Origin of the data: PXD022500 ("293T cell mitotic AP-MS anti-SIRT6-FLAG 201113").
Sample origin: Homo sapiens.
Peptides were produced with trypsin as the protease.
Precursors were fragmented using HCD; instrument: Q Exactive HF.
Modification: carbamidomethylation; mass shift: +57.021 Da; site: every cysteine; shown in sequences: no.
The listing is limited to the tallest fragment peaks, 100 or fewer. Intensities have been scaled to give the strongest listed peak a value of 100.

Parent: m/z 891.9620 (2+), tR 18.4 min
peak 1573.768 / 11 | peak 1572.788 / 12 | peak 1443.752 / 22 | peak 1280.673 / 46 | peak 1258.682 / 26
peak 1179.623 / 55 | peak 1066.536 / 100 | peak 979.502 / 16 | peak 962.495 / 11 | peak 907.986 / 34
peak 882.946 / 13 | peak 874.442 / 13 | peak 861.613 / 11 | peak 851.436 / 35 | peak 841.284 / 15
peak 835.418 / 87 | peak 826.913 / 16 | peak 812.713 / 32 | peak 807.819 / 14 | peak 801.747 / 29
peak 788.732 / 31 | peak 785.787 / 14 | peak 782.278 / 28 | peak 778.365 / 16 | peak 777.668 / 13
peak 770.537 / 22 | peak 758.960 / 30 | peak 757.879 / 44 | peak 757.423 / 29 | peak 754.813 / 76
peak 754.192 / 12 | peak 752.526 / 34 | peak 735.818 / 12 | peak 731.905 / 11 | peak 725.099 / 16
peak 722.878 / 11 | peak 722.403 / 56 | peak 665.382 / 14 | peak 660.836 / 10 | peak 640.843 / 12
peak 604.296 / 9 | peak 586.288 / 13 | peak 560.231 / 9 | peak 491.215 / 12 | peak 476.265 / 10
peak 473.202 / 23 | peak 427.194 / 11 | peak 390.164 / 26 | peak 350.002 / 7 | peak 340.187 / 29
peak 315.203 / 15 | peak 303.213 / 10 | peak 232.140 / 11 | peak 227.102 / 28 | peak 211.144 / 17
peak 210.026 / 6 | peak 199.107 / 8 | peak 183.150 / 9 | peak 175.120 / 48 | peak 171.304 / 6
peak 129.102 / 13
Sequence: LPEYTLSQEGGPAHKR - firm
Modifications: none
Calculated monoisotopic mass: 1781.9060 Da
Matched intensity: 51%
Backbone bonds with an ion: 12 of 15
Protein: Interferon-inducible double-stranded RNA-dependent protein kinase activator A (PRKRA, O75569)
Protein positions: 142-157
Neutral mass: 1781.909 Da
Residues the ladder does not order: G11-H14
Interpreted peaks: 175.120 = y1, 183.150 = a2, 199.107 = PE-CO internal, 211.144 = b2, 227.102 = PE internal, 303.213 = y2, 340.187 = b3, 390.164 = PEY internal, 491.215 = PEYT internal, 586.288 = b5-H2O, 604.296 = b5, 640.843 = y12^2, 665.382 = y6, 722.403 = y7, 778.365 = y14-NH3^2, 826.913 = y15-NH3^2, 835.418 = y15^2, 851.436 = y8, 882.946 = precursor-H2O^2, 962.495 = y9-NH3, 979.502 = y9, 1066.536 = y10, 1179.623 = y11, 1280.673 = y12, 1443.752 = y13, 1572.788 = y14